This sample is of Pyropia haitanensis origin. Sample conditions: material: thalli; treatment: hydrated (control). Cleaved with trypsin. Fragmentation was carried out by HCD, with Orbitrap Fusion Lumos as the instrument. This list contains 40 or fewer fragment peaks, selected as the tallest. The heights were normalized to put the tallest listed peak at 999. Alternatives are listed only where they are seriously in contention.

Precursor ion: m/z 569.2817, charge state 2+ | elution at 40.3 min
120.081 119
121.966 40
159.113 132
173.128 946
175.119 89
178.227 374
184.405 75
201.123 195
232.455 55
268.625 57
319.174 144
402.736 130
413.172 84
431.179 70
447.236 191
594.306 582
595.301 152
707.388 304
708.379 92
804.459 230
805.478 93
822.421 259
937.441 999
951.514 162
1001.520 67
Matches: {"SLDDLFQSGR": 0.99}
PTMs: none
Precursor error: +2.3 ppm
Matched intensity: 71%
Backbone bonds with an ion: 7 of 9
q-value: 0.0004
Identified fragments:
y8 937.441
a2 173.128
y5 594.306
y6 707.388
y7 822.421
b2 201.123
y4 447.236
y3 319.174
imm. F 120.081
y1 175.119
b4-18 413.172
b4 431.179